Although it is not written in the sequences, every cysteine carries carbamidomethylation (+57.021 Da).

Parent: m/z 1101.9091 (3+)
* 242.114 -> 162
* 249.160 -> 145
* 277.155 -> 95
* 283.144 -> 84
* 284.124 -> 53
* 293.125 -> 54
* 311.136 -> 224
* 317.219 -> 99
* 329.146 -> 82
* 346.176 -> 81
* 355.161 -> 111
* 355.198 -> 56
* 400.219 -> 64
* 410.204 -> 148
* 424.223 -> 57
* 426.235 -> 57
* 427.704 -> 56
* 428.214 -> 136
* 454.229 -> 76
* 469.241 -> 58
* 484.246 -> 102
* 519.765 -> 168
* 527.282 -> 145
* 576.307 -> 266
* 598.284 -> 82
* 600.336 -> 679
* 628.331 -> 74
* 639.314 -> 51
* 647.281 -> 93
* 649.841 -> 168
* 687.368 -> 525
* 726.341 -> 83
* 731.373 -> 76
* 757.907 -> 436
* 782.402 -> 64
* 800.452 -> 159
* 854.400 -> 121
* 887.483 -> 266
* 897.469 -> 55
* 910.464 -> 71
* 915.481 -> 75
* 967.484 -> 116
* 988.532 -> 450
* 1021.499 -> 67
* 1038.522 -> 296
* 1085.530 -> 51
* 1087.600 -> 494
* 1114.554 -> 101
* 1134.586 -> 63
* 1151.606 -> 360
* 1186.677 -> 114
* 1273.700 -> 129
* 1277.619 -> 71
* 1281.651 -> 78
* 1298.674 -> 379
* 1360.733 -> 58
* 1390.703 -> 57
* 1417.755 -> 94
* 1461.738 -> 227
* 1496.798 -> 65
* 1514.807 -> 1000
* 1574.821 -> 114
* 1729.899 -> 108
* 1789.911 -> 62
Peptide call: [Formyl]-IAPTKNEQQLFYISQPGSSVVTSLSPGEAVK - tentative, 40% / anything else - tentative, 60%
Fragment ions:
242.114,internal PGS
249.160,internal YI-CO
277.155,internal YI
284.124,internal PGE
317.219,y_3
329.146,internal PGSS
355.161,internal PGEA
355.198,internal LSPG
424.223,internal LFY
426.235,internal ISQP
428.214,internal PGSSV
454.229,internal PGEAV
519.765,b_9^2+
527.282,internal PGSSVV
576.307,b_10^2+
600.336,y_6
649.841,b_11^2+
687.368,y_7
731.373,b_12^2+
757.907,y_16^2+
782.402,b_7
800.452,y_8
887.483,y_9
910.464,b_8
988.532,y_10
1021.499,b_9-NH3
1038.522,b_9
1087.600,y_11
1134.586,b_10-NH3
1151.606,b_10
1186.677,y_12
1273.700,y_13
1281.651,b_11-NH3
1298.674,b_11
1360.733,y_14
1417.755,y_15
1461.738,b_12
1496.798,y_16-H2O
1514.807,y_16
1574.821,b_13
1729.899,y_18
1789.911,b_15

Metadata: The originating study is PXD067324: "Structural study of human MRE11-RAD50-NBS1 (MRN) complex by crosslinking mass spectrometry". The sample analysed here came from Homo sapiens. Crosslinking mass spectrometry of purified recombinant human MRE11-RAD50-NBS1 (MRN) complex bound to DNA in the presence of ATM, to support cryo-EM structural models of DNA end sensing. One crosslinked gel sample was injected twice with two stepped collision energy settings. The sample: material: purified recombinant MRN complex with ATM and DNA; strain: Expi293F (expression host); treatment: BS3 crosslinking with 80 bp dsDNA, ATP and ATM; extract: in-gel trypsin digest. Digestion: trypsin. Measured on Orbitrap Exploris 480. Fragment m/z values are singly charged equivalents where a charge could be assigned, and as recorded otherwise.